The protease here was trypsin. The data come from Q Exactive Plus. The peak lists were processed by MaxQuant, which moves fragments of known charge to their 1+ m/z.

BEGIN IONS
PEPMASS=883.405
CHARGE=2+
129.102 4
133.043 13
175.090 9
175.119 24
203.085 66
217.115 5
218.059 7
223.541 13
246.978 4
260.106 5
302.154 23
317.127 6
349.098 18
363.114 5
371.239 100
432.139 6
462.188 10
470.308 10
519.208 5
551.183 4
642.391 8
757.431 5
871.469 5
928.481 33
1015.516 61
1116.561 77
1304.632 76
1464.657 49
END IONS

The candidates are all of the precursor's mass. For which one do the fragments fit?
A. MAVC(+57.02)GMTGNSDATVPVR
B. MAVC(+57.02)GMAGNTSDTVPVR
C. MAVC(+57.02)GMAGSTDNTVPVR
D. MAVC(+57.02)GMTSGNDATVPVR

Candidate D.

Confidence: 0.99
Peak identities:
immonium C(cam): 133.04
a2: 175.09
y1: 175.12
b2: 203.09
int. C(+57.02)G: 218.06
int. VC(+57.02): 260.11
b3: 302.15
int. VC(+57.02)G: 317.13
int. C(+57.02)GM: 349.10
y3: 371.24
b4: 462.19
y4: 470.31
b5: 519.21
y6: 642.39
y7: 757.43
y8: 871.47
y9: 928.48
y10: 1015.52
y11: 1116.56
y13: 1304.63
y14: 1464.66